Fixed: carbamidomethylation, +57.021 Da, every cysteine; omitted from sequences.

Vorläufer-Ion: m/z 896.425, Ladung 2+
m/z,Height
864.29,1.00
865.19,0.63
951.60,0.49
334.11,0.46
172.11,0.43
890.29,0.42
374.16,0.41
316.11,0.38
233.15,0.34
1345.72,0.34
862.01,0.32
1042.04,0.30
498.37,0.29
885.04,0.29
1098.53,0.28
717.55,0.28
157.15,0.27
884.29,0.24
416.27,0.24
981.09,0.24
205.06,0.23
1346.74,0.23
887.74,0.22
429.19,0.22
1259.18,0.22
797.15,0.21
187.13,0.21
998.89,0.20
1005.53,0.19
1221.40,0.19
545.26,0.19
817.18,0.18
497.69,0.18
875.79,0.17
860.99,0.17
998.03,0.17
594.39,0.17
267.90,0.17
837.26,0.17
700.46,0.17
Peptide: TMTISCFSFTEIAQR
ID confidence: near certain, 99%
Bonds covered: 8 of 14
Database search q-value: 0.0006
Protein match: Enoyl-[acyl-carrier-protein] reductase [NADH] (fabI, A0A1S1PBD6)
Species: Methylorubrum extorquens
Neutral mass: 1790.835 Da
Order taken from the database: T1-M2, S5-C6, T10-I12, A13-R15
Peaks accounted for: 374.16 is y3, 717.55 is y6, 864.29 is y7, 951.60 is y8, 1098.53 is y9, 1345.72 is y11, 233.15 is b2, 334.11 is b3, 157.15 is y1-H2O, 700.46 is y6-NH3, 316.11 is b3-H2O, 429.19 is b4-H2O, 205.06 is a2, 887.74 is prec-H2O(2+), 865.19 is y7 iso1, 1346.74 is y11 iso1

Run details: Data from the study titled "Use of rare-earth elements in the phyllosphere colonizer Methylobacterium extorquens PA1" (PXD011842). The sample material stems from Methylorubrum extorquens PA1. Sample conditions: strain: PA1; material: bacterial cells; setting: in planta (Arabidopsis thaliana phyllosphere). The enzyme used for digestion was trypsin. The measurements used Orbitrap Fusion as the mass spectrometer and HCD for fragmentation. MS2 resolution: low (0.5 m/z tolerance).